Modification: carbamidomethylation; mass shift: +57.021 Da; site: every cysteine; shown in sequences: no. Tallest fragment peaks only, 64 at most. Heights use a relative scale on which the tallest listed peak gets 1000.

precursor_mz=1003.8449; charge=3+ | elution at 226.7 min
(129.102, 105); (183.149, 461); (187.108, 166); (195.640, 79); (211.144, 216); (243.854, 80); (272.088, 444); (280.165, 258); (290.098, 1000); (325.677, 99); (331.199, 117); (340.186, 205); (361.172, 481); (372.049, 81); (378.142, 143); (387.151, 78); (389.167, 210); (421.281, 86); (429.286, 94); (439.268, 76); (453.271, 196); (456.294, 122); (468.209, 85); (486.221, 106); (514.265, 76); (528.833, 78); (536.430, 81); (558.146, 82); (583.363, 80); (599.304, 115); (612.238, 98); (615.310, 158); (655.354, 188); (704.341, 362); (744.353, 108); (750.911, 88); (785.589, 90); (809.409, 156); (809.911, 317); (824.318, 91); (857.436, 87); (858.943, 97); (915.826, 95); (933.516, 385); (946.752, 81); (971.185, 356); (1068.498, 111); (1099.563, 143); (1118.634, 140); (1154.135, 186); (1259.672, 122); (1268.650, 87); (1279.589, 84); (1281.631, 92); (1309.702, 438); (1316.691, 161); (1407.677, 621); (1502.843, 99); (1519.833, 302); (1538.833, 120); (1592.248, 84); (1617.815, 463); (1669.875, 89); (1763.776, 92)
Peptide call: S(ph)PLGGPDPAELLLMGSYLGKPGPPEPALR, 0.90
Mods: phosphorylation on S1; Theoretical neutral mass: 3008.5082 Da; Precursor mass error: +1.5 ppm; Bonds covered: 8 of 28; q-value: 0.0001; Organism: Mus musculus; Measured neutral mass: 3008.513 Da; Residues whose order the peaks leave open: S1-P2, P6-L13, G15-L18, G19-K20, P21-E25, P26-R29
What each peak is:
(129.102, 105) unassigned; (183.149, 461) unassigned; (187.108, 166) unassigned; (195.640, 79) unassigned; (211.144, 216) unassigned; (243.854, 80) unassigned; (272.088, 444) unassigned; (280.165, 258) b3-H3PO4; (290.098, 1000) unassigned; (325.677, 99) unassigned; (331.199, 117) unassigned; (340.186, 205) unassigned; (361.172, 481) unassigned; (372.049, 81) unassigned; (378.142, 143) b3; (387.151, 78) unassigned; (389.167, 210) unassigned; (421.281, 86) unassigned; (429.286, 94) unassigned; (439.268, 76) y4-NH3; (453.271, 196) unassigned; (456.294, 122) y4; (468.209, 85) unassigned; (486.221, 106) unassigned; (514.265, 76) unassigned; (528.833, 78) unassigned; (536.430, 81) unassigned; (558.146, 82) unassigned; (583.363, 80) unassigned; (599.304, 115) unassigned; (612.238, 98) unassigned; (615.310, 158) unassigned; (655.354, 188) unassigned; (704.341, 362) unassigned; (744.353, 108) unassigned; (750.911, 88) unassigned; (785.589, 90) unassigned; (809.409, 156) unassigned; (809.911, 317) unassigned; (824.318, 91) unassigned; (857.436, 87) unassigned; (858.943, 97) unassigned; (915.826, 95) y27(3+); (933.516, 385) y9; (946.752, 81) unassigned; (971.185, 356) p-H3PO4(3+); (1068.498, 111) unassigned; (1099.563, 143) unassigned; (1118.634, 140) y11; (1154.135, 186) unassigned; (1259.672, 122) y24(2+); (1268.650, 87) unassigned; (1279.589, 84) unassigned; (1281.631, 92) unassigned; (1309.702, 438) unassigned; (1316.691, 161) y26(2+); (1407.677, 621) unassigned; (1502.843, 99) unassigned; (1519.833, 302) unassigned; (1538.833, 120) y15; (1592.248, 84) unassigned; (1617.815, 463) unassigned; (1669.875, 89) y16; (1763.776, 92) unassigned

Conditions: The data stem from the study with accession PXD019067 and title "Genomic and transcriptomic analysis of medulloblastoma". The sample was sourced from Mus musculus. Recorded for this sample: material: cerebellar neural progenitor cells (primary culture); extract: phosphopeptides. Proteolytic enzyme: trypsin. MS used: LTQ Orbitrap Elite.